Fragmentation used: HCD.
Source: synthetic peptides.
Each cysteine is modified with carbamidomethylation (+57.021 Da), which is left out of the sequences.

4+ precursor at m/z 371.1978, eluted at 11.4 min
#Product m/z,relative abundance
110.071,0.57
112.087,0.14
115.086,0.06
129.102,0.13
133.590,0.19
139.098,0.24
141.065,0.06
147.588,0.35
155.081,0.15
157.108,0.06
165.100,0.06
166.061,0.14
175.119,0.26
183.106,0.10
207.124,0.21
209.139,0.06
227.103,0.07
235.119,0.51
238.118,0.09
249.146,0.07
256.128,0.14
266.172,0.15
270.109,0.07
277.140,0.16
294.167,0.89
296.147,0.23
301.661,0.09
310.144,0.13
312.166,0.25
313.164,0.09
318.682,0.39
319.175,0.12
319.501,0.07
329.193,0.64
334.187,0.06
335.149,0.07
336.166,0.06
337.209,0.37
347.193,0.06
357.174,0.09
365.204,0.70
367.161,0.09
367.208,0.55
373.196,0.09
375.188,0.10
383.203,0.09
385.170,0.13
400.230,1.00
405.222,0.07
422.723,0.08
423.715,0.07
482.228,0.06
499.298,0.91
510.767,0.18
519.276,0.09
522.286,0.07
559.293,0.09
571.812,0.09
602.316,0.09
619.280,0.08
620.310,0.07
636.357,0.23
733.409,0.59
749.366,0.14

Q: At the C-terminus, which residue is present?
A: R, arginine.

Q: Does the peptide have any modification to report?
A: No, there is none to report.

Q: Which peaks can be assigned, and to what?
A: [(175.119, "y1"), (329.193, "y3"), (165.100, "y3^2"), (400.230, "y4"), (499.298, "y5"), (636.357, "y6"), (318.682, "y6^2"), (733.409, "y7"), (367.208, "y7^2"), (510.767, "y10^2"), (559.293, "y11^2"), (373.196, "y11^3"), (294.167, "b2"), (147.588, "b2^2"), (365.204, "b3"), (183.106, "b3^2"), (519.276, "b5"), (749.366, "b7"), (375.188, "b7^2"), (423.715, "b8^2"), (157.108, "y1-18"), (312.166, "y3-17"), (383.203, "y4-17"), (422.723, "y8-18^2"), (277.140, "b2-17"), (347.193, "b3-18"), (602.316, "b6-18"), (301.661, "b6-18^2"), (266.172, "a2"), (337.209, "a3"), (155.081, "internal PG"), (207.124, "internal PH-28"), (227.103, "internal EP"), (235.119, "internal PH"), (238.118, "internal PGT-18"), (256.128, "internal PGT"), (334.187, "internal PHV"), (385.170, "internal PGTE"), (405.222, "internal PHVA"), (619.280, "internal PGTEPH"), (110.071, "imm(H)"), (112.087, "imm(R-17)")]

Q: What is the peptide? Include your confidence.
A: RHAPGTEPHVAPGR
Est. probability: 99%

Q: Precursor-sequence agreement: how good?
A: The calculated m/z equals 371.1985; accordingly, the error equals -1.8 ppm.